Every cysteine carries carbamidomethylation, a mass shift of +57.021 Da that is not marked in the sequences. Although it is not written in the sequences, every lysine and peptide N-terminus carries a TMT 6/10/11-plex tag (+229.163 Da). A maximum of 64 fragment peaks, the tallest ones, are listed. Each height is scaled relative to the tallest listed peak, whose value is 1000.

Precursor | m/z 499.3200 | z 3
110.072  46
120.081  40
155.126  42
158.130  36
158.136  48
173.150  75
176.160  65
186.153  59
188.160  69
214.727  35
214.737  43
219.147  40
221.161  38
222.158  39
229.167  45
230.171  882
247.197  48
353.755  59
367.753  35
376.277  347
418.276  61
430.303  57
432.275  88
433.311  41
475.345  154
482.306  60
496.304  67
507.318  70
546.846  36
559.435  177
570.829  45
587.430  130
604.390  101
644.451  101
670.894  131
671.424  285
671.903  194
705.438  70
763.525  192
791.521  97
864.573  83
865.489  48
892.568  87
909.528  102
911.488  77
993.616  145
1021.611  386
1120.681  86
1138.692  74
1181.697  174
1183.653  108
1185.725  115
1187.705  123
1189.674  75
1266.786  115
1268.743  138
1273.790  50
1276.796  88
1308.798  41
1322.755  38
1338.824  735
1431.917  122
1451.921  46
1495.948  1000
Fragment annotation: imm(F) = 120.08, intact tag = 230.17, y(1) = 376.28, y(2) = 475.35, a(1) = 559.44, b(1) = 587.43, y(3) = 604.39, b(2) = 644.45, y(4) = 705.44, a(3) = 763.53, b(3) = 791.52, a(4) = 864.57, b(4) = 892.57, y(6) = 909.53, a(5) = 993.62, b(5) = 1021.61, b(6) = 1120.68, p = 1495.95
Proposed peptides:
  KGFTEVK [0.99]
Mods: only the fixed ones | Molecular formula: C61[13C]12H121N12[15N]3O17 | Calculated mass: 1494.9378 Da | Precursor error: +0.2 ppm | Bond coverage: 6 of 6 | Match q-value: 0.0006 | Species: Homo sapiens | Precursor neutral mass: 1494.938 Da | Stretches of unproven order: none

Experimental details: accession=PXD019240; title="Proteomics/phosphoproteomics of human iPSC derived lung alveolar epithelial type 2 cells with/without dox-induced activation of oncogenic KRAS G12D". Species of origin: Homo sapiens. Recorded for this sample: strain: iPSC line with NKX2-1 GFP and SFTPC tdTomato reporters; material: iPSC-derived alveolar epithelial type 2 cells; genotype: doxycycline-inducible KRAS G12D in AAVS1; extract: whole proteome; tmt mix: doxycycline vs vehicle. Proteolytic enzyme: trypsin. Note that the instrument was Q Exactive HF-X. Peaks come from MaxQuant's processed lists, in which most multiply charged fragments are given as 1+.